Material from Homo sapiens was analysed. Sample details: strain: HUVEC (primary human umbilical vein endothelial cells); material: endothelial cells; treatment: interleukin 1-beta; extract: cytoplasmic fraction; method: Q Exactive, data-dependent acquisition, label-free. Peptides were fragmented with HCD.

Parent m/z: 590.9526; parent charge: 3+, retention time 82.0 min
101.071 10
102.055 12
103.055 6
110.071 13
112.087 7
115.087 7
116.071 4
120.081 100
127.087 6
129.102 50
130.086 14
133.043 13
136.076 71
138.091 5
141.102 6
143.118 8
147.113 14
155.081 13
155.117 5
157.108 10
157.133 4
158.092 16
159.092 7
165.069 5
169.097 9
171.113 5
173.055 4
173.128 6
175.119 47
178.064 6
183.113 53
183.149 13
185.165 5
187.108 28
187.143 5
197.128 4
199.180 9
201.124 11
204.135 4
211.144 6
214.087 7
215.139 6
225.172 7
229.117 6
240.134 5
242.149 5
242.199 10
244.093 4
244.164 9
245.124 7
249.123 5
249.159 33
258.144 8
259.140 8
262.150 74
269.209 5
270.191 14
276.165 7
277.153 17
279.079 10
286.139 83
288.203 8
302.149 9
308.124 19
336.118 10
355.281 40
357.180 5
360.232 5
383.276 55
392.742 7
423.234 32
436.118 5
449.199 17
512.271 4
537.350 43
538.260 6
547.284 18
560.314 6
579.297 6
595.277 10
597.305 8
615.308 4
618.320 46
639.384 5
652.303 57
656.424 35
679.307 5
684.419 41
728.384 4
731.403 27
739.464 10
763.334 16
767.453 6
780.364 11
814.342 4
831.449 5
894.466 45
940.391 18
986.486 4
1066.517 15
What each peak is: 175.119 is y1+ | 276.165 is y2+ | 423.234 is y3+ | 538.260 is y4+ | 595.277 is y5+ | 652.303 is y6+ | 780.364 is y7+ | 940.391 is y8+ | 270.191 is b2+ | 383.276 is b3+ | 537.350 is b5+ | 684.419 is b6+ | 831.449 is b7+ | 157.108 is y1-H2O+ | 158.092 is y1-NH3+ | 259.140 is y2-NH3+ | 763.334 is y7-NH3+ | 127.087 is b2-NH3++ | 767.453 is b7-CH4SO+ | 242.199 is a2+ | 355.281 is a3+ | 656.424 is a6+ | 302.149 is internal-PGF | 101.071 is imm Q | 112.087 is imm R-NH3 | 120.081 is imm F | 133.043 is imm C(cam)
Shortlist:
1) RIIPGFM(+15.99)C(+57.02)QGGDFTR	99%
PTMs: oxidation on M7 and carbamidomethylation on C8
Elemental formula: C76H119N23O22S2
Calculated mass: 1769.8341 Da
Explained intensity: 39%
Bond coverage: 12 of 14